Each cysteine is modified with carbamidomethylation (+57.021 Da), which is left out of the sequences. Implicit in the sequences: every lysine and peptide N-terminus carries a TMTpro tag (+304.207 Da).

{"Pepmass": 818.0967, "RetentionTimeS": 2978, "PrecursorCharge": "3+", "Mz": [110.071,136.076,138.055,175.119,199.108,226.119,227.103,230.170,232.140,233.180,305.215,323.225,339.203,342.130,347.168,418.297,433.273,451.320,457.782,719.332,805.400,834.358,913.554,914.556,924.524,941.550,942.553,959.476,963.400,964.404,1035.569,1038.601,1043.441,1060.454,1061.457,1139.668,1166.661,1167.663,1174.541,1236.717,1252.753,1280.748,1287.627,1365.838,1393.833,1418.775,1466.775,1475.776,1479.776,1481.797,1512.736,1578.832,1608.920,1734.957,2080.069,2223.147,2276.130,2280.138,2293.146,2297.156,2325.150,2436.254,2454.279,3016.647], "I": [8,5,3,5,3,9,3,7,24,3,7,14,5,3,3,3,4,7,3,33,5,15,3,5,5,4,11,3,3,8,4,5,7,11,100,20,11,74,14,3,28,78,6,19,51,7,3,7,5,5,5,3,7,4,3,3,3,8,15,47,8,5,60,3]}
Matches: {"RPQPSAPQLLPEDGSVEDGR": "90%"}
Modified residues: only the fixed ones
Calculated mass: 2451.2679 Da
Explained intensity: 15%
From protein: Reduced folate transporter (Slc19a1, Q62866)
Location: 484-503
Species: Rattus norvegicus
What each peak is:
- y1+, 175.119
- y2+, 232.140
- tag ion, 305.215
- y3+, 347.168
- y7+, 719.332
- y8+, 834.358
- a6+, 913.554
- b6-NH3+, 924.524
- b6+, 941.550
- y9+, 963.400
- b7+, 1038.601
- y10+, 1060.454
- b8+, 1166.661

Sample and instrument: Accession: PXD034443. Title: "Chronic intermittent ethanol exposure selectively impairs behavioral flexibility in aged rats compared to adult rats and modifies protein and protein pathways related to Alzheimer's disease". Origin (species): Rattus norvegicus. Sample details: material: hippocampus; time: young adult (8 weeks old at start); tmt mix: ethanol gavage and water gavage rats; fraction: 14. Proteins were digested with trypsin. The data come from Q Exactive HF.